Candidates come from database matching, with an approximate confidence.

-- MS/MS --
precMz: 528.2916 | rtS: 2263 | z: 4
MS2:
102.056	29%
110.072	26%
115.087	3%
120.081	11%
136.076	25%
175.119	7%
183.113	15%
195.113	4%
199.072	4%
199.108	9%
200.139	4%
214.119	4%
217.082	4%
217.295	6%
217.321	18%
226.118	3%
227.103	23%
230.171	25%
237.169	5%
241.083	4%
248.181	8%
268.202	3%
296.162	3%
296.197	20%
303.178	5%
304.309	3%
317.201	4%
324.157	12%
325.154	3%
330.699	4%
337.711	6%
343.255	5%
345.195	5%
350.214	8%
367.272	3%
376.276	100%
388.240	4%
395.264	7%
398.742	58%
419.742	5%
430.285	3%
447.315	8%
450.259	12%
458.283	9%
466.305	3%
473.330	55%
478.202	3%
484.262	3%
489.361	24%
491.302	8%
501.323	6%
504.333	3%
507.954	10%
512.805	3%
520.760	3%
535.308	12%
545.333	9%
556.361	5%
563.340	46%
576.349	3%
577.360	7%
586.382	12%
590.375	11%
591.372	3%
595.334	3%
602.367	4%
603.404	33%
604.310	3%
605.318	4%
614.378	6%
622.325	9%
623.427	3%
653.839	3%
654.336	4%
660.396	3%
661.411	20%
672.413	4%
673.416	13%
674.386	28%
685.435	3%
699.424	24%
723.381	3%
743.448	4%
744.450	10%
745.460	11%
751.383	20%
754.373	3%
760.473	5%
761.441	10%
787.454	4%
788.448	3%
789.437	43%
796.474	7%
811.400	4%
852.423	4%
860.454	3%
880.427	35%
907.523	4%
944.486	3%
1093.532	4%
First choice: (+229.16)-LMAELPQHDQDNLK(+229.16) (99%)
Mods: a TMT 6/10/11-plex tag on the N-terminus and a TMT 6/10/11-plex tag on K14; Formula: C86[13C]8H154N22[15N]2O28S; Precursor mass error: +3.7 ppm; Share of listed intensity explained: 26%; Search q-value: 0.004
Peak labels:
mz,ion
102.06,immonium E
110.07,immonium H
230.17,cleaved tag
343.26,b(1)
376.28,y(1)
478.20,PQHD internal
489.36,y(2)
545.33,b(3)
586.38,y(3)-NH3
603.40,y(3)
653.84,y(9)-NH3++
654.34,y(9)-NH3++ isotope
754.37,b(11)++
787.45,b(5)
811.40,b(12)++
944.49,y(6)-NH3

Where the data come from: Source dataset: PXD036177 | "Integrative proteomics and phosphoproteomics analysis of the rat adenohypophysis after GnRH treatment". This sample is of Rattus norvegicus origin. The sample: material: adenohypophysis; multiplexed conditions: negative control and GnRH (gonadorelin) treated. The protein sample was treated with trypsin for digestion. The fragmentation method was HCD, and the measurements were made on Q Exactive HF.